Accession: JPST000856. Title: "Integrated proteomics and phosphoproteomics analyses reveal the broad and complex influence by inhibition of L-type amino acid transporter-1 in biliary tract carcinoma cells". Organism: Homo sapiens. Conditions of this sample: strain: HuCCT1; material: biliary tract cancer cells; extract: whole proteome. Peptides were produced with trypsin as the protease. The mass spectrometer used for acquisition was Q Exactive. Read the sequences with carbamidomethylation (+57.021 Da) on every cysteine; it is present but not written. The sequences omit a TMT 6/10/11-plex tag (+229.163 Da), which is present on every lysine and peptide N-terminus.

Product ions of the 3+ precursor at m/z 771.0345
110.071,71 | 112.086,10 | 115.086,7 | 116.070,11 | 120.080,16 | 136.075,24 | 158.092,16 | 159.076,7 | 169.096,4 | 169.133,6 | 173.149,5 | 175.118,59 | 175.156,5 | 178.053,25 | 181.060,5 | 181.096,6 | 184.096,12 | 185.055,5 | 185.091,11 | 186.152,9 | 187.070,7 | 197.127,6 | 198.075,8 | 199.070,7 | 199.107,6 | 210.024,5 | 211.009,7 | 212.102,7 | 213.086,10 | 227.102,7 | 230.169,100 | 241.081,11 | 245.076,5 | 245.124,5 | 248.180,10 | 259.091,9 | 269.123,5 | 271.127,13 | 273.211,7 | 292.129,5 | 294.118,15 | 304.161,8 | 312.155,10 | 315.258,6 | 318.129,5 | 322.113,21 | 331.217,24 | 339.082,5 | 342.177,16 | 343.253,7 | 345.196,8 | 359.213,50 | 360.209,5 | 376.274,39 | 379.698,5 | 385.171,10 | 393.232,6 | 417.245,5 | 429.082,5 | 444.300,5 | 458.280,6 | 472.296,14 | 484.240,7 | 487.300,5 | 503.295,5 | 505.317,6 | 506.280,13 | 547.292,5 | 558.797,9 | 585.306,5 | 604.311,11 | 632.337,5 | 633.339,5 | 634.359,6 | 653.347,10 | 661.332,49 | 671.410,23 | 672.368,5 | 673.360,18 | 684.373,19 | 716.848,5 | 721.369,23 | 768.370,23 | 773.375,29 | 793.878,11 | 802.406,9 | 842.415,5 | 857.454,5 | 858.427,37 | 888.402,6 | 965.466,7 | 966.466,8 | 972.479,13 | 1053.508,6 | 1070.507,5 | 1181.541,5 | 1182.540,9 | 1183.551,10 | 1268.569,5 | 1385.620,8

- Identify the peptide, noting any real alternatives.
    Q(+0.98)TSGGPVDASSEYQQELER	high, 99%

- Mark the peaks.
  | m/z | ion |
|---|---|
| 112.086 | imm R-NH3 |
| 136.075 | imm Y |
| 158.092 | y1-NH3 |
| 175.118 | y1 |
| 212.102 | internal-GGP |
| 230.169 | cleaved tag |
| 304.161 | y2 |
| 312.155 | internal-PVD |
| 331.217 | a1 |
| 359.213 | b1 |
| 417.245 | y3 |
| 547.292 | b3 |
| 604.311 | b4 |
| 633.339 | a5 |
| 661.332 | b5 |
| 802.406 | y6 |
| 857.454 | b7 |
| 965.466 | y7 |
| 966.466 | y7 isotope |
| 972.479 | b8 |
| 1181.541 | y9 |
| 1268.569 | y10 |

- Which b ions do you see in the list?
  b1, b3, b4, b5, b7 and b8.

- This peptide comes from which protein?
  ATP synthase peripheral stalk subunit F6, mitochondrial (ATP5PF, P18859), residues 55 to 73.

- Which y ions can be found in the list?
  y1, y2, y3, y6, y7, y9 and y10.

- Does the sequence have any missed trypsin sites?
  The peptide contains none.